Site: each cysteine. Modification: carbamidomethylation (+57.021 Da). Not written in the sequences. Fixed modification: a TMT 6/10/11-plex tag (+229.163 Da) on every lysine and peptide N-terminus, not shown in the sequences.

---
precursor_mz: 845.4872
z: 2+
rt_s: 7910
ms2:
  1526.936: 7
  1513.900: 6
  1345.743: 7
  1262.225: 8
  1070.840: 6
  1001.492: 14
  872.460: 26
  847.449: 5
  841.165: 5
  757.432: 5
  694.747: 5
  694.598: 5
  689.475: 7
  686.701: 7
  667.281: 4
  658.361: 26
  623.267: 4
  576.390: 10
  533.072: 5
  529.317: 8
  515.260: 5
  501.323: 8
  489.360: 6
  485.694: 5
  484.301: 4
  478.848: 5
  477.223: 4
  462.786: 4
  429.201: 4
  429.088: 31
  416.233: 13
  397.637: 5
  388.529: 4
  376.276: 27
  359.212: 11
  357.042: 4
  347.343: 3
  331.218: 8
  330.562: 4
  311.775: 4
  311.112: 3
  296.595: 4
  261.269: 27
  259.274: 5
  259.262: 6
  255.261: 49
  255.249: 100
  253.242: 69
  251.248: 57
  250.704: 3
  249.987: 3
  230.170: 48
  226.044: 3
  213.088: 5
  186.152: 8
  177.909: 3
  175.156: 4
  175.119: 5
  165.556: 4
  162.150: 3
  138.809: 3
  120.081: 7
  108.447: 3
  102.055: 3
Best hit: EGLEVDELSLK (99%)
Elemental formula: C69[13C]8H130N14[15N]2O25; Share of listed intensity explained: 29%; Bonds covered: 10 of 10; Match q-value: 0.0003; Organism: Cyprinodon variegatus; Residues the ladder does not order: none
Peak labels:
  102.055 immonium E
  230.170 cleaved tag
  331.218 a1
  359.212 b1
  376.276 y1
  416.233 b2
  489.360 y2
  501.323 a3
  529.317 b3
  576.390 y3
  658.361 b4
  689.475 y4
  757.432 b5
  872.460 b6
  1001.492 b7

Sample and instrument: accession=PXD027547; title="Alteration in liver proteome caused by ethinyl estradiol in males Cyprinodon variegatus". The analysed material came from Cyprinodon variegatus. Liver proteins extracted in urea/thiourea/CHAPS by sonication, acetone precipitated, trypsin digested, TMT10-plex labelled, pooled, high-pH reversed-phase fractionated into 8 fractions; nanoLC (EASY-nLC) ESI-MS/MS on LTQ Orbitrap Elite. Recorded for this sample: run type: fraction series; material: liver; sex: male; TMT mix: 5 ethinyl estradiol 100 ng/L pools and 5 solvent control (DMSO) pools; time: 7 days exposure. The digestion used trypsin. MS/MS acquired on LTQ Orbitrap Elite.